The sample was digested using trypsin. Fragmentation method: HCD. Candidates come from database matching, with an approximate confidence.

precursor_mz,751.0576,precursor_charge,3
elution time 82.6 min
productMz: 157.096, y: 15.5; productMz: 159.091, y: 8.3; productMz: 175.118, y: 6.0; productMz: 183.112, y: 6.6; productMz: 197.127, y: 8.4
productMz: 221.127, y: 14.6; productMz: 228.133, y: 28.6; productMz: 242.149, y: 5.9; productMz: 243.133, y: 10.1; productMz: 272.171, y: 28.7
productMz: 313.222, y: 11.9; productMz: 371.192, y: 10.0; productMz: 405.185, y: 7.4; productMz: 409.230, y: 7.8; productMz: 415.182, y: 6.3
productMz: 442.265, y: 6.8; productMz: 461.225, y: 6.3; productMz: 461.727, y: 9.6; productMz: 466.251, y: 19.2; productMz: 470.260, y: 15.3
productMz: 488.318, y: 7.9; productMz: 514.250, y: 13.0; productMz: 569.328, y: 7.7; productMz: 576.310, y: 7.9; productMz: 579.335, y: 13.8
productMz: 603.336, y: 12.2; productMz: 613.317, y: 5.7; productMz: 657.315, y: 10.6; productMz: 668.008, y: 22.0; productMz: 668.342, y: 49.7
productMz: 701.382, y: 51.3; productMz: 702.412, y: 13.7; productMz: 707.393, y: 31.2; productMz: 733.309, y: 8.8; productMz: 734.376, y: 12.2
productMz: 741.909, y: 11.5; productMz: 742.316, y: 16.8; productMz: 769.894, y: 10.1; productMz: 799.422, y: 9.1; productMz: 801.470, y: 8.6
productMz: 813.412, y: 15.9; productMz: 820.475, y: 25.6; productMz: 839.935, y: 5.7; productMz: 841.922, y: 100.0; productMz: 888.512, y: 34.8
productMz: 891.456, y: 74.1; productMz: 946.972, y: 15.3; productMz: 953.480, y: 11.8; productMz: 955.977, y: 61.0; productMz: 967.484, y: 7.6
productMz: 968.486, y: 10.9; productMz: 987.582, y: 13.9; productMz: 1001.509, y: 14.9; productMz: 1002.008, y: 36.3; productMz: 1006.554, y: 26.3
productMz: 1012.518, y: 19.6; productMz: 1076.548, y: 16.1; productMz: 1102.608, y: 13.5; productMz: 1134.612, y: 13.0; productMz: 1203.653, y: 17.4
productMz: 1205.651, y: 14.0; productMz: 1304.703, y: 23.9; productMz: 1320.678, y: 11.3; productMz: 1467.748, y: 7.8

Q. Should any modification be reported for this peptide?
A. No.

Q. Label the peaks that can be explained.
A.
175.118 y_1
272.171 y_2
409.230 y_3
466.251 y_4
579.335 y_5
707.393 y_6
820.475 y_7
1006.554 y_8
1134.612 y_9
1205.651 y_10
1320.678 y_11
1467.748 y_12
734.376 y_12^2+
769.894 y_13^2+
813.412 y_14^2+
841.922 y_15^2+
891.456 y_16^2+
955.977 y_17^2+
1012.518 y_18^2+
1076.548 y_20^2+
157.096 b_2
228.133 b_3
470.260 b_5
569.328 b_6
946.972 y_17-18^2+
442.265 a_5
242.149 int. IQ
243.133 int. LE
371.192 int. GALE
159.091 imm. W

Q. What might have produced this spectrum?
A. VGALEVGSAFDAQWIQLGHPR [near certain]

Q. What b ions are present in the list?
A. b2, b3, b5 and b6.

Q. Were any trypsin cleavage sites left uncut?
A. Missed cleavages: none.

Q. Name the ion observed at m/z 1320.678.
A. m/z 1320.678 is due to y_11, that is, the last 11 residues (DAQWIQLGHPR), charge 1+.